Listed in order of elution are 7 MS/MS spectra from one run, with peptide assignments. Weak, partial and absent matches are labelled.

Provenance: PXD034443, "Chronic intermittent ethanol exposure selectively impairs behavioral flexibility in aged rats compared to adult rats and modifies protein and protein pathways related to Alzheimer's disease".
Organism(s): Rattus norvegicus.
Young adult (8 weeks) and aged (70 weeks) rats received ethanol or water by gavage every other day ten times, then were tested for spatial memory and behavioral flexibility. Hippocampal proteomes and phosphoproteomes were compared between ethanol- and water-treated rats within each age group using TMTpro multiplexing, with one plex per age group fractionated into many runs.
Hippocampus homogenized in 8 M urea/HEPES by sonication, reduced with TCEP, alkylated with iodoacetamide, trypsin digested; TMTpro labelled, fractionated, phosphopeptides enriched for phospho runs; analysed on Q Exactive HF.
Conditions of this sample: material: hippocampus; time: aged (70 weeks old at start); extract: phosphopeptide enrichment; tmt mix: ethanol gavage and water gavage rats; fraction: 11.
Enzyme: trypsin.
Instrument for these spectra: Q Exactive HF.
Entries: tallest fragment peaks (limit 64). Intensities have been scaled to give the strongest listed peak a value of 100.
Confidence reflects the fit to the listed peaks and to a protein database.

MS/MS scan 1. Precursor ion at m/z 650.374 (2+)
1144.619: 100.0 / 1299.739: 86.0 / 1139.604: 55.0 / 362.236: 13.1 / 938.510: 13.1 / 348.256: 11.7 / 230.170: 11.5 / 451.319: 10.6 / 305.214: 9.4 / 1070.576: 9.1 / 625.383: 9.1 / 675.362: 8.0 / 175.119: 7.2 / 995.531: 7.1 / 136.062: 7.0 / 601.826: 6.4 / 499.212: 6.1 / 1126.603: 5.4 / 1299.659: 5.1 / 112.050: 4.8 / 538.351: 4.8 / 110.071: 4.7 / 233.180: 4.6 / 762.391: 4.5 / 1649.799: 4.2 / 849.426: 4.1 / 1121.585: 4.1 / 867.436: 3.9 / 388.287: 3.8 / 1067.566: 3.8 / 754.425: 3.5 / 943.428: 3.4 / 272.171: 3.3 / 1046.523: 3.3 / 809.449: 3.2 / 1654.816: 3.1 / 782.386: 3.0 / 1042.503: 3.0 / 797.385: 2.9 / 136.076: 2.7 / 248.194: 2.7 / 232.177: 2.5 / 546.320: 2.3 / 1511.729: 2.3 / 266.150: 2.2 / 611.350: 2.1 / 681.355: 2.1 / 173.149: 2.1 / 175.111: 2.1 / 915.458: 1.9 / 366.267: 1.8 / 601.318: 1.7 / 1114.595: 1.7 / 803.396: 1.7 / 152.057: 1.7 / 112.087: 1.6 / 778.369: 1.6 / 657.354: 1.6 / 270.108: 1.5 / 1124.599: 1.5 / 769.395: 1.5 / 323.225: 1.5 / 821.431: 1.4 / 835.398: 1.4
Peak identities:
y(1) 451.319
y(2) 538.351
y(3) 625.383
y(4) 754.425
y(6) 938.510
b(1) 362.236
b(3) 546.320
b(4) 675.362
b(5) 762.391
b(6) 849.426
b(4)-18 657.354
a(6) 821.431
prec 1299.739
intact tag 305.214
Sequence: (tmtpro)-GPSESSK(tmtpro) (90%)
Modified residues: a TMTpro tag on the N-terminus and a TMTpro tag on K7
Elemental formula: C43[13C]14H96N10[15N]4O19

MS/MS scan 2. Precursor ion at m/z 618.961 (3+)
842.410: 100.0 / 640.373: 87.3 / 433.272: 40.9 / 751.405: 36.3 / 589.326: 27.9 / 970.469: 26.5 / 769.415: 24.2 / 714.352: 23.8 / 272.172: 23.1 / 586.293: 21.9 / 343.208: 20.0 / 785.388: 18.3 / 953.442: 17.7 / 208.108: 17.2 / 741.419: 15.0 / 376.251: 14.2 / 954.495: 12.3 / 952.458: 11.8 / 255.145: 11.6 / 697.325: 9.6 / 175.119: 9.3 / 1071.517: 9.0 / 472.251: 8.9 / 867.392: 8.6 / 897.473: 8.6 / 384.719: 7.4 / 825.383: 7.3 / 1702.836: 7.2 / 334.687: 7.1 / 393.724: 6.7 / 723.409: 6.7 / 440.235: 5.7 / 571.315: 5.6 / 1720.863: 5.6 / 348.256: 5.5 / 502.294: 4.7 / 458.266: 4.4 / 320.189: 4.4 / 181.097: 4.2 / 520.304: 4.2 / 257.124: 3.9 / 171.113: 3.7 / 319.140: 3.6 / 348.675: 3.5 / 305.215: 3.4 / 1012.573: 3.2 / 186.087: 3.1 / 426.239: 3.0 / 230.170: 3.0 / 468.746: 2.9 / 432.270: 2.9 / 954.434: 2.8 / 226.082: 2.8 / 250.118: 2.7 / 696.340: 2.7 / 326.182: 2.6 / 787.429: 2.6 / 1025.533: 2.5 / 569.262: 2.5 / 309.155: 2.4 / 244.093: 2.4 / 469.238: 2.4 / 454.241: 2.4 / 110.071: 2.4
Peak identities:
y(1) 175.119
y(2) 272.172
y(3) 343.208
y(4) 472.251
y(5) 586.293
y(6) 714.352
y(7) 785.388
y(8) 842.410
y(9) 970.469
y(10) 1071.517
b(1) 376.251
b(2) 433.272
b(3) 520.304
y(2)-17 255.145
y(3)-17 326.182
y(4)-18 454.241
y(5)-17 569.262
y(6)-18 696.340
y(6)-17 697.325
y(6)-18^2+ 348.675
y(8)-17 825.383
y(9)-18 952.458
y(9)-17 953.442
b(3)-18 502.294
b(4)-98 589.326
b(6)-98 787.429
b(6)-18 867.392
a(1) 348.256
internal-QG 186.087
internal-NE-18 226.082
internal-NE 244.093
internal-QGA 257.124
intact tag 305.215
Sequence: (tmtpro)-AGSS(ph)PTQGAQNEAPR (98%)
Modified residues: a TMTpro tag on the N-terminus and phosphorylation on S4
Elemental formula: C66[13C]7H121N22[15N]2O30P

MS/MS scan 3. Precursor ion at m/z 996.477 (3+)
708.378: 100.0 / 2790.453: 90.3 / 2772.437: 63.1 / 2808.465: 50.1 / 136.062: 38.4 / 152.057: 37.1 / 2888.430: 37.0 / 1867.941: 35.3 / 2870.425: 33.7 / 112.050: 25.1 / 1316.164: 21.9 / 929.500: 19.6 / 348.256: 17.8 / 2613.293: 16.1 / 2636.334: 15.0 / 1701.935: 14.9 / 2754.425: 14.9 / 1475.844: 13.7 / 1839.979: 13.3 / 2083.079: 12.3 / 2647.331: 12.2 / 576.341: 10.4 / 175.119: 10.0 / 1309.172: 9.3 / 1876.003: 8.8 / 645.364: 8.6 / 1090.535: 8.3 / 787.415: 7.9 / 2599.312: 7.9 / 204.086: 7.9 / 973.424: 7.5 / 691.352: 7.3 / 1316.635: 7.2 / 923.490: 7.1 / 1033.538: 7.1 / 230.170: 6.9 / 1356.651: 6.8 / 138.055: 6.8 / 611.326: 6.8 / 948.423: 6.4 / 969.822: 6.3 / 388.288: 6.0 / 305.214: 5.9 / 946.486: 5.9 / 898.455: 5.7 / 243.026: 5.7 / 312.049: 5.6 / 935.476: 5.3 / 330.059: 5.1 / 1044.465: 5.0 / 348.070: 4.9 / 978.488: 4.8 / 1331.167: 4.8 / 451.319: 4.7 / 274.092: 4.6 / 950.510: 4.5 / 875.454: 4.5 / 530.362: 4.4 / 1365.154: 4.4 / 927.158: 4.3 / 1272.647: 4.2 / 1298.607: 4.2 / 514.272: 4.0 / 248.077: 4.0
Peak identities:
y(1) 175.119
y(5) 514.272
y(6) 611.326
y(7) 708.378
b(2) 576.341
b(5) 973.424
b(6) 1044.465
b(8)^2+ 787.415
y(7)-17 691.352
y(11)-98 1090.535
y(15)-98^2+ 923.490
b(3)-98 645.364
b(5)-98 875.454
b(6)-98 946.486
b(8)-98 1475.844
b(10)-98 1701.935
b(12)-98^2+ 978.488
intact tag 305.214
Sequence: (tmtpro)-RDS(ph)TEAPK(tmtpro)PESS(ph)PEPPPGQGR (65%) or (tmtpro)-RDS(ph)TEAPK(tmtpro)PES(ph)SPEPPPGQGR (20%) or (tmtpro)-RDST(ph)EAPK(tmtpro)PESS(ph)PEPPPGQGR (10%)
Localization is not certain.

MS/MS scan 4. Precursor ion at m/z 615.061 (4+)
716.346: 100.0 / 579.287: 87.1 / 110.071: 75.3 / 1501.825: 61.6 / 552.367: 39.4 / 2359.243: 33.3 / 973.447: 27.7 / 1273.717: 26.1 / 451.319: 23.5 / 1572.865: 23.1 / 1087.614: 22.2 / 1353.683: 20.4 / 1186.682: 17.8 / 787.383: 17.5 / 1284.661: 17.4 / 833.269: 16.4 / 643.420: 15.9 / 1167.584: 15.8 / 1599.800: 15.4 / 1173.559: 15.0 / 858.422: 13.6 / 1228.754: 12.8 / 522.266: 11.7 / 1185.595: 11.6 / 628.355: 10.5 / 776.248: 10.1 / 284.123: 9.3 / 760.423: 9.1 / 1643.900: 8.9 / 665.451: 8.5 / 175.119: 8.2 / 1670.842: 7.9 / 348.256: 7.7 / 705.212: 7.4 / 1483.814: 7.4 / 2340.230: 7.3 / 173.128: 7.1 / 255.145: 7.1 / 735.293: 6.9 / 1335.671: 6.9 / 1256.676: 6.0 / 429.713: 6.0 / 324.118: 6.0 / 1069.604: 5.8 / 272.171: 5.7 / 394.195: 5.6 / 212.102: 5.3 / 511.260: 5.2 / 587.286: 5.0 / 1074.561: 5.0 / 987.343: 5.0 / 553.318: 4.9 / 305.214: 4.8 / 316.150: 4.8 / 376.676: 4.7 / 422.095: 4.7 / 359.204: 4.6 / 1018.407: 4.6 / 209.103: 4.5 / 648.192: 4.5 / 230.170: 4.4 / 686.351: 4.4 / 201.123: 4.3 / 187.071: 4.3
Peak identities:
y(1) 175.119
y(2) 272.171
y(3) 359.204
y(4) 522.266
y(5) 579.287
y(6) 716.346
y(7) 787.383
y(7)^2+ 394.195
y(8) 858.422
y(8)^2+ 429.713
y(9) 973.447
y(11) 1173.559
y(11)^2+ 587.286
b(7) 1185.595
b(8) 1284.661
b(9)^2+ 686.351
b(11) 1599.800
b(12) 1670.842
y(2)-17 255.145
b(3)-98 643.420
b(7)-98 1087.614
b(7)-18 1167.584
b(8)-98 1186.682
b(9)-98 1273.717
b(9)-18 1353.683
b(11)-98 1501.825
b(12)-98 1572.865
b(13)-98 1643.900
internal-SI-28 173.128
internal-DA 187.071
internal-SI 201.123
internal-AH 209.103
internal-SID 316.150
Imm-H 110.071
intact tag 305.214
Sequence: (tmtpro)-RIS(ph)QTSQVSIDAAHGYSPR (60%) or (tmtpro)-RISQT(ph)SQVSIDAAHGYSPR (30%) or (tmtpro)-RISQTS(ph)QVSIDAAHGYSPR (10%)
Localization is not certain.

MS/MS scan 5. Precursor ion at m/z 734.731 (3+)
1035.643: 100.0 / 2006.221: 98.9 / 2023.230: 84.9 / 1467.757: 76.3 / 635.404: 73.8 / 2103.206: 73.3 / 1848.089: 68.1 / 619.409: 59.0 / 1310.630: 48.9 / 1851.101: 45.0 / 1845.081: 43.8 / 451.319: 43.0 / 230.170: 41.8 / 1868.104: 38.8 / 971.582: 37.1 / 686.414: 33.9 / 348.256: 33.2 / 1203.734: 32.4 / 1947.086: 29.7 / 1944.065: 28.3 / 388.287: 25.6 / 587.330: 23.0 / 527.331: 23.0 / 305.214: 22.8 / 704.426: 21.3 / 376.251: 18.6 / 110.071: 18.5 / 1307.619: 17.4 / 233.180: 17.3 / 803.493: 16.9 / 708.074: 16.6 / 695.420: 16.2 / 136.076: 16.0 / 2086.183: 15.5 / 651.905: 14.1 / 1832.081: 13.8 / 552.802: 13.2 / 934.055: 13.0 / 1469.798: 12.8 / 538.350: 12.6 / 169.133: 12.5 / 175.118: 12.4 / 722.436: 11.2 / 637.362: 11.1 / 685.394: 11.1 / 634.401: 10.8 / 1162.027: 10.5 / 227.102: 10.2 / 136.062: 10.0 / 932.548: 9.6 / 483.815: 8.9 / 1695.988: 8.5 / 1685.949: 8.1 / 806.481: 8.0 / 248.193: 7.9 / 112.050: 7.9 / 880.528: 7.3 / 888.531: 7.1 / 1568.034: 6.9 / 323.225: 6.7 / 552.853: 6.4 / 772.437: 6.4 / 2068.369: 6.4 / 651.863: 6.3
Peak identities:
y(1) 451.319
y(2) 538.350
y(3) 635.404
b(1) 376.251
b(4)^2+ 483.815
y(4)-98 704.426
y(5)-98 803.493
y(7)-98 971.582
b(5)-98 1035.643
b(7)-98 1203.734
b(8)-98^2+ 651.905
b(9)-98 1469.798
a(1) 348.256
intact tag 305.214
Sequence: (tmtpro)-AGTK(tmtpro)S(ph)PAVS(ph)PSK(tmtpro) (98%)
Modified residues: a TMTpro tag on the N-terminus, a TMTpro tag on K4, phosphorylation on S5, phosphorylation on S9 and a TMTpro tag on K12
Elemental formula: C72[13C]21H161N17[15N]6O32P2

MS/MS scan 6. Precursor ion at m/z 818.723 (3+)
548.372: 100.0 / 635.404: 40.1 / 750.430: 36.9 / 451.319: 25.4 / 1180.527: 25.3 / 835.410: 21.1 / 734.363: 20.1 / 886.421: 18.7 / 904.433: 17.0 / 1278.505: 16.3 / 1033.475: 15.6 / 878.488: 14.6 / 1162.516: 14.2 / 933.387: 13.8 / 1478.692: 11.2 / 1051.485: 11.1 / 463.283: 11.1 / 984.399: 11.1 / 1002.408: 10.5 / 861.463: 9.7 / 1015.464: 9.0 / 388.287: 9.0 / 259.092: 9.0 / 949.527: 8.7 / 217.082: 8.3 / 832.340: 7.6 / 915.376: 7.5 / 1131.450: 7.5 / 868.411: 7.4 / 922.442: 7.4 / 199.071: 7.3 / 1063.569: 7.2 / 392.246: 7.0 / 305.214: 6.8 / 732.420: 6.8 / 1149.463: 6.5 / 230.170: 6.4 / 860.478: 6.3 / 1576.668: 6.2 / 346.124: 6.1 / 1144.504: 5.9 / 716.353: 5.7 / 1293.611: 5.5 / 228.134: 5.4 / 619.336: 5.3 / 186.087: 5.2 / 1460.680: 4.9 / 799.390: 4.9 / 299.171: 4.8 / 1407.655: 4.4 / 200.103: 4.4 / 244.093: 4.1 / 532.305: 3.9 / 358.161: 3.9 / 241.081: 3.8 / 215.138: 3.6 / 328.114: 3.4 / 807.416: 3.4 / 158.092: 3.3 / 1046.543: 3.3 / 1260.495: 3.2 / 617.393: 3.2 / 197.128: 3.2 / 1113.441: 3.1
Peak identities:
y(1) 451.319
y(2) 548.372
y(3) 635.404
y(4) 750.430
y(5) 878.488
y(6) 949.527
y(7) 1063.569
b(1) 392.246
b(2) 463.283
b(5) 832.340
b(6) 933.387
b(8) 1149.463
b(9) 1278.505
b(12) 1576.668
y(3)-18 617.393
y(4)-18 732.420
y(5)-18 860.478
y(5)-17 861.463
y(7)-17 1046.543
y(14)-17^2+ 904.433
b(3)-98 532.305
b(4)-98 619.336
b(5)-98 734.363
b(6)-98 835.410
b(6)-18 915.376
b(7)-98 922.442
b(7)-18 1002.408
b(8)-98 1051.485
b(8)-18 1131.450
b(9)-98 1180.527
b(9)-18 1260.495
b(10)-98 1293.611
b(11)-98 1407.655
b(12)-98 1478.692
internal-NA-28 158.092
internal-NA 186.087
internal-DT-18 199.071
internal-AQ 200.103
internal-DT 217.082
internal-LN 228.134
internal-EE-18 241.081
internal-QD 244.093
internal-EE 259.092
internal-LNA 299.171
internal-SEE-18 328.114
internal-SEE 346.124
intact tag 305.214
Sequence: (tmtpro)-SAS(ph)SDTSEELNAQDSPK(tmtpro) (60%) or (tmtpro)-SASS(ph)DTSEELNAQDSPK(tmtpro) (35%)
Localization is not certain.

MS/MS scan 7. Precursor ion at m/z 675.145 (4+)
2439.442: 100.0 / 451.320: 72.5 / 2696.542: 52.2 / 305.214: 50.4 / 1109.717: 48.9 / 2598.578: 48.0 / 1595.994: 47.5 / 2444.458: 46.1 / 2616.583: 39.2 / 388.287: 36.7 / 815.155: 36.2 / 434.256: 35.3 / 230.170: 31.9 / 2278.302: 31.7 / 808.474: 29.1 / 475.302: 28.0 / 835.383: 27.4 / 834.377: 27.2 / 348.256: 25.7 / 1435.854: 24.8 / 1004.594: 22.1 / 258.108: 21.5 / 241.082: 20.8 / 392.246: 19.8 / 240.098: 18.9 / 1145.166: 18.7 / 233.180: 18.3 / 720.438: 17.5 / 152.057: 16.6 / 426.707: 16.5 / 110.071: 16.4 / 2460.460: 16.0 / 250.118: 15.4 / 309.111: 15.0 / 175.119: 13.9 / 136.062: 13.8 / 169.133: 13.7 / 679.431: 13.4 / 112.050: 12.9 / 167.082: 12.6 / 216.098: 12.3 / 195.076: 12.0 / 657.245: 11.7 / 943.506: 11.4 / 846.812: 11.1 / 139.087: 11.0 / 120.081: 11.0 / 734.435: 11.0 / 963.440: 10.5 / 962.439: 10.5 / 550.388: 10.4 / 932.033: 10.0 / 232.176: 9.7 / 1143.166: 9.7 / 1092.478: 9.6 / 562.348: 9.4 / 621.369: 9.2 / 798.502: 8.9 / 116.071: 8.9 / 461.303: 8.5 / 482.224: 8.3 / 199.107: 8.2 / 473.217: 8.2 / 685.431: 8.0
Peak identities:
y(1) 451.320
y(2) 550.388
y(3) 679.431
y(4) 808.474
y(6) 1004.594
y(11)-98^2+ 932.033
b(6)-98 1595.994
b(6)-98^2+ 798.502
intact tag 305.214
Sequence: (tmtpro)-K(tmtpro)EEVK(tmtpro)S(ph)PVEEVK(tmtpro) (98%)
Modified residues: a TMTpro tag on the N-terminus, a TMTpro tag on K1, a TMTpro tag on K5, phosphorylation on S6 and a TMTpro tag on K12
Elemental formula: C93[13C]28H206N19[15N]8O37P